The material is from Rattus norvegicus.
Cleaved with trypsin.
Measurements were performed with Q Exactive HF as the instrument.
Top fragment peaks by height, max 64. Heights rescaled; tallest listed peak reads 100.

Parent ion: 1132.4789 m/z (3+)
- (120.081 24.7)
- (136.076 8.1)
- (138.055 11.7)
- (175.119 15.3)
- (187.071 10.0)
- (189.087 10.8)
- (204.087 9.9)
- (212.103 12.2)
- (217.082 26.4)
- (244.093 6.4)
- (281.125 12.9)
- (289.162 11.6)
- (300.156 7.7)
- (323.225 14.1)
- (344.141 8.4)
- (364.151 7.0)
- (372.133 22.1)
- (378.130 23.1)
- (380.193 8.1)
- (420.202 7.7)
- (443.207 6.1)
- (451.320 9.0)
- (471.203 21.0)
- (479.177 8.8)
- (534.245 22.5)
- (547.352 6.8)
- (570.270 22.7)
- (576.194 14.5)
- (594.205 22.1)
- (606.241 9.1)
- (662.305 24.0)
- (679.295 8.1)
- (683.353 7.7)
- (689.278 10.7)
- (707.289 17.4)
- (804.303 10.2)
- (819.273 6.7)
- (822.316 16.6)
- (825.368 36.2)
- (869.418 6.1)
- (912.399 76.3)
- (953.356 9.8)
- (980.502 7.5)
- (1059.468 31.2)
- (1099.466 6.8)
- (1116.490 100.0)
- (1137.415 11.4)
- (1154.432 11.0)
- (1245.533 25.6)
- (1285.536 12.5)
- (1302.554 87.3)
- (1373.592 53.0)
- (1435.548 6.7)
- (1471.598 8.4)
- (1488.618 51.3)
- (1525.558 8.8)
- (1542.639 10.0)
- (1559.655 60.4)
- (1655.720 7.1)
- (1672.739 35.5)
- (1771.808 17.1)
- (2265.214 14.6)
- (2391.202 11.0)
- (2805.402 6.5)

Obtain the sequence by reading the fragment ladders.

The precursor is at m/z 1132.4789, its charge is 3+, and its neutral mass is 3394.415 Da.

Series: y; read from: C-terminus; start: water plus a proton (19.018):
y1 175.119: +156.101 = R
y2 289.162: +114.043 = N
y3 420.202: +131.040 = M
y4 534.245: +114.043 = N
y5 662.305: +128.060 = Q
y6 825.368: +163.063 = Y
y7 912.399: +87.031 = S
y8 1059.468: +147.069 = F
y9 1116.490: +57.022 = G
y10 1245.533: +129.043 = E
y11 1302.554: +57.021 = G
y12 1373.592: +71.038 = A
y13 1488.618: +115.026 = D
y14 1559.655: +71.037 = A
y15 1672.739: +113.084 = L/I
y16 1771.808: +99.069 = V
Taking the last y ion from MH+ leaves 1623.61 = an unread stretch

b series, reading in from the N-terminus, initial value a proton (1.007):
b2 217.082: +216.075 = a mass that would fit D + T, or E + S
b3 364.151: +147.069 = F
b4 479.177: +115.026 = D
b5 594.205: +115.028 = D
b6 707.289: +113.084 = L/I
b7 822.316: +115.027 = D
b8 953.356: +131.040 = M
b10 1154.432: +201.076 = a mass that would fit N + S
b ion 1525.558: +371.126 = an unread stretch

From b 1525.558, y 1771.808 and the neutral mass: 99.06 = V

Together the steps give [216.075 Da]FDDLDM[201.076 Da][371.126 Da]VVLADAGEGFSYQNMNR, with each open stretch written as its mass. I and L are not distinguished.

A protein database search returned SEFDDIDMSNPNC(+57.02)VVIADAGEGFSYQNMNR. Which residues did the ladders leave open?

SE accounts for the 216.075 gap (calc. 216.075).
SN accounts for the 201.076 gap (calc. 201.075).
PNC(+57.02) accounts for the 371.126 gap (calc. 371.126).
The whole peptide comes to 3394.418 Da, against 3394.415 measured.

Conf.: firm
Identified fragments:
120.081  Imm-F
136.076  Imm-Y
175.119  y1
187.071  int(AD)
189.087  a2
212.103  int(NP)
217.082  b2
244.093  int(DAG)
289.162  y2
300.156  int(IAD)
364.151  b3
372.133  int(PNC(+57.02))
378.130  int(FDD)
420.202  y3
471.203  int(PNC(+57.02)V)
479.177  b4
534.245  y4
570.270  int(PNC(+57.02)VV)
576.194  b5-H2O
594.205  b5
662.305  y5
679.295  a6
683.353  int(PNC(+57.02)VVI)
689.278  b6-H2O
707.289  b6
804.303  b7-H2O
822.316  b7
825.368  y6
912.399  y7
953.356  b8
1059.468  y8
1099.466  y9-NH3
1116.490  y9
1137.415  b10-NH3
1154.432  b10
1245.533  y10
1285.536  y11-NH3
1302.554  y11
1373.592  y12
1471.598  y13-NH3
1488.618  y13
1525.558  b13
1542.639  y14-NH3
1559.655  y14
1655.720  y15-NH3
1672.739  y15
1771.808  y16